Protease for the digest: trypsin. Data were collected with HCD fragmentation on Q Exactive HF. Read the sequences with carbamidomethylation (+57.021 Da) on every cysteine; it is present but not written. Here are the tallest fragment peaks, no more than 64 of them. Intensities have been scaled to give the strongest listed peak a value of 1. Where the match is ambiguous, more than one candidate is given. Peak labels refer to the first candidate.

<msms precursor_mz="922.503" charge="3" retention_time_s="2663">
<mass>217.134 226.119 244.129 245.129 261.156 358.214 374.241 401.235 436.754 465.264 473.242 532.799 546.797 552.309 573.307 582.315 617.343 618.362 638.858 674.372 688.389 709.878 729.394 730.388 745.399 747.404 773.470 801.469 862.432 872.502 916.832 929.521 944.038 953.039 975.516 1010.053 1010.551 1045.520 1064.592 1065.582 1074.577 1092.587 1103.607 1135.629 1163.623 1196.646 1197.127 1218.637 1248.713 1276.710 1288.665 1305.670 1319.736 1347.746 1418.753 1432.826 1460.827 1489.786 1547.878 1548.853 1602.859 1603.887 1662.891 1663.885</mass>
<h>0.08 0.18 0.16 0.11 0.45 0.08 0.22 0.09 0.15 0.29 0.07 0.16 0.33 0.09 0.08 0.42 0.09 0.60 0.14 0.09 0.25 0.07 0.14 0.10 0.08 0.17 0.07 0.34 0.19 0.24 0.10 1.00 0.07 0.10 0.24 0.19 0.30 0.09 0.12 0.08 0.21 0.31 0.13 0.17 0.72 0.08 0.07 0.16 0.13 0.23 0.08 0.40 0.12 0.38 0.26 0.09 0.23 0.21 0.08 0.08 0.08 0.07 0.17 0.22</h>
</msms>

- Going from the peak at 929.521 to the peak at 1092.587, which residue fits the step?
  The distance between the peaks is 163.066, which fits the residue mass of tyrosine (Y), 163.063.

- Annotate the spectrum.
  261.156: y2 +NK, 374.241: y3 +L, 618.362: y5 +PF, 747.404: y6 +E, 862.432: y7 +D, 975.516: y8 +L, 1103.607: y9 +K, 552.309: y9++, 1218.637: y10 +D, 1305.670: y11 +S, 1418.753: y12 +L, 709.878: y12++, 1489.786: y13 +A, 745.399: y13++, 617.343: b5, 801.469: b7 +AI, 401.235: b7++, 872.502: b8 +A, 436.754: b8++, 929.521: b9 +G, 465.264: b9++, 1092.587: b10 +Y, 546.797: b10++, 1163.623: b11 +A, 582.315: b11++, 1276.710: b12 +L, 638.858: b12++, 1347.746: b13 +A, 674.372: b13++, 1460.827: b14 +L, 1662.891: b16 +SD, 1010.053: b19++ +KLD, 1074.577: b20++ +E, 244.129: y2-NH3, 729.394: y6-H2O, 573.307: b11-H2O++, 773.470: a7, 1064.592: a10, 1135.629: a11, 1248.713: a12, 1432.826: a14, 916.832: prec-NH3+++, 217.134: internal PF-CO, 245.129: internal PF, 358.214: internal PFL, 1010.551: b19++ M+1, 1663.885: b16 M+1

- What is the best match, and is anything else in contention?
  RPYTVAIAGYALALSDKLDEPFLNK, near certain